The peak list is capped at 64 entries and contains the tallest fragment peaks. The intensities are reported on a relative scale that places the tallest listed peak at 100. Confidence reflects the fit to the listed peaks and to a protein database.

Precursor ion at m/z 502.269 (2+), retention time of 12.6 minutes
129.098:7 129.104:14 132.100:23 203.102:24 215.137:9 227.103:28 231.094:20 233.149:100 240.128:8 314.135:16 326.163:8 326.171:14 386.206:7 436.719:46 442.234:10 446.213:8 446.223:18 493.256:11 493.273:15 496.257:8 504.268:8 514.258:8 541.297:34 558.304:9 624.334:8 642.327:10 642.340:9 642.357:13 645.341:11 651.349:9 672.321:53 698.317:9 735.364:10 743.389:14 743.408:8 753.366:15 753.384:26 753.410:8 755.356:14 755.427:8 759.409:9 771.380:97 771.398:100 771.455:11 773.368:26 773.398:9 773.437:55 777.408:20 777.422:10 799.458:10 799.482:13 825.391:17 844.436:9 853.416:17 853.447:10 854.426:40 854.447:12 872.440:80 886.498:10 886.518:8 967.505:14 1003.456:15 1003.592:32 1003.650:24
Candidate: TEKSPEVTL - 0.99
Theoretical neutral mass: 1002.5233 Da
Explained intensity: 53%
Backbone bonds with an ion: 6 of 8
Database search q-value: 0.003
Measured neutral mass: 1002.523 Da
Residues the ladder does not order: T1-E2, P5-E6
Peak assignments:
132.100	y(1)
203.102	a(2)
215.137	y(2)-H2O
227.103	int PE
231.094	b(2)
233.149	y(2)
314.135	int SPE
326.171	int PEV
436.719	b(8)^2
446.223	b(4)
493.256	precursor-H2O^2
558.304	y(5)
645.341	y(6)
672.321	b(6)
743.389	a(7)
753.384	b(7)-H2O
755.427	y(7)-H2O
771.380	b(7)
773.437	y(7)
844.436	a(8)
854.426	b(8)-H2O
872.440	b(8)

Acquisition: The sample under study is from Homo sapiens. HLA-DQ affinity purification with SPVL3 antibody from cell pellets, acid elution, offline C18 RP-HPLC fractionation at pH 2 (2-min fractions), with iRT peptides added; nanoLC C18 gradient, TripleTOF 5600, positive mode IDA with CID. Sample details: run type: fraction series; strain: IHW09084; material: HLA-homozygous B lymphoblastoid cells; medium: RPMI with 15% fetal bovine serum and sodium pyruvate; extract: HLA-DQ-bound peptides (SPVL3 antibody affinity eluate); fraction: RP-HPLC fraction 18. The spectra come from peptides that were not subjected to protease digestion. The mass spectrometer used for acquisition was TripleTOF 5600.